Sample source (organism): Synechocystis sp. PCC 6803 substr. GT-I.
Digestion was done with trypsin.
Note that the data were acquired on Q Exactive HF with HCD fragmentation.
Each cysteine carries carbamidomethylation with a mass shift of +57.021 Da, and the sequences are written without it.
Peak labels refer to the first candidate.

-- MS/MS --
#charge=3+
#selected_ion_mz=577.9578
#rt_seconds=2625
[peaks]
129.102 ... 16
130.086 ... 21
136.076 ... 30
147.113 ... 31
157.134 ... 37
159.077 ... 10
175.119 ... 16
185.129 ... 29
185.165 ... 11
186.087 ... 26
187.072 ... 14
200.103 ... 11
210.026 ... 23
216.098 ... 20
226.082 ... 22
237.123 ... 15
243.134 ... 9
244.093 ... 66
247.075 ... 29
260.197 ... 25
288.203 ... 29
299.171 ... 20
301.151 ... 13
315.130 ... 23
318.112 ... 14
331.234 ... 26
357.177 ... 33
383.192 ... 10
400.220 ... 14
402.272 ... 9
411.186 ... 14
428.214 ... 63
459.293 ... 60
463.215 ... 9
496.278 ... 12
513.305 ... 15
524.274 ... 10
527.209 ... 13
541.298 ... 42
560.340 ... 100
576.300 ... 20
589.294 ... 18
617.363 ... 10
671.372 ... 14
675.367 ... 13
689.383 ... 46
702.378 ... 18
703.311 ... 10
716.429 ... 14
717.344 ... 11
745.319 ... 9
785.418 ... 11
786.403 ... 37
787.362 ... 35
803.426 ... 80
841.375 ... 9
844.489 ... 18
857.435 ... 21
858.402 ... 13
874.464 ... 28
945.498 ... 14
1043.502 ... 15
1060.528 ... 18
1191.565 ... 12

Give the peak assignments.
y1 +K	147.113
y2 +I	260.197
y3 +A	331.234
y4 +A	402.272
y5 +G	459.293
y6 +T	560.340
y7 +E	689.383
y8 +N	803.426
y9 +A	874.464
y10 +A	945.498
y11 +D	1060.528
y12 +M	1191.565
y14^2 +EI	717.344
b2 +LA	185.129
b3 +N	299.171
b4 +E	428.214
b5 +I	541.298
b7 +MD	787.362
b8 +A	858.402
y1-H2O	129.102
y1-NH3	130.086
y7-H2O	671.372
y8-H2O	785.418
y8-NH3	786.403
y9-NH3	857.435
b4-NH3	411.186
b5-NH3	524.274
b8-NH3	841.375
a2	157.134
a4	400.220
a5	513.305
int(TG)	159.077
int(AN)	186.087
int(DA)	187.072
int(GAA)	200.103
int(NE-CO)	216.098
int(NE-H2O)	226.082
int(EI)	243.134
int(NE)	244.093
int(MD)	247.075
int(TGAA)	301.151
int(ANE)	315.130
int(MDA)	318.112
int(NEI)	357.177

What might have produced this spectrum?
LANEIMDAANETGAAIK (firm)